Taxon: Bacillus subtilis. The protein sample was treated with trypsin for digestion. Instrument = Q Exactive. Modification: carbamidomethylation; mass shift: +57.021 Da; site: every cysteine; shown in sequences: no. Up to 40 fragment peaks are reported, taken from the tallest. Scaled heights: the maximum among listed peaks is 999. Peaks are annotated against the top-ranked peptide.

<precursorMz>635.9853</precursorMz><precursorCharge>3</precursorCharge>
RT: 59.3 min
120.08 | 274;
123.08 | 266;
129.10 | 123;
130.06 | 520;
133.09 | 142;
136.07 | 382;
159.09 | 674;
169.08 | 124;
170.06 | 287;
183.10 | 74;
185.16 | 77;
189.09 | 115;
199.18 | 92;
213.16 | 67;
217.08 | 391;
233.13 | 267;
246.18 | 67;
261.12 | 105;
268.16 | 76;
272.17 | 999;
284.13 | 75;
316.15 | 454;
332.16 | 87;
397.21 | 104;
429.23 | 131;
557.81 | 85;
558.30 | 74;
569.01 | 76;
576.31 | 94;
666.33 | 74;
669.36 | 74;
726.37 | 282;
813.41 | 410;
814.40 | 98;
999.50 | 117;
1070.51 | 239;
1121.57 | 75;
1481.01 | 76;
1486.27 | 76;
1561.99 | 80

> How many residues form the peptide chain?
Length: 16 residues.

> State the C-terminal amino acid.
The residue is lysine (K).

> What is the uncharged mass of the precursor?
1904.934 Da, calculated as (m/z − 1.00728) × 3.

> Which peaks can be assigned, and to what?
246.18: y2
669.36: y5
726.37: y6
813.41: y7
999.50: y8
1070.51: y9
217.08: b2
316.15: b3
429.23: b4
576.31: b5
129.10: y1-H2O
558.30: b5-H2O
189.09: a2
185.16: int(VI-CO)
213.16: int(VI)
233.13: int(PY-CO)
261.12: int(PY)
332.16: int(PYA)
120.08: imm. F
136.07: imm. Y
159.09: imm. W

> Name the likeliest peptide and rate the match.
SEVIFPYAWSGPYYVK - 99%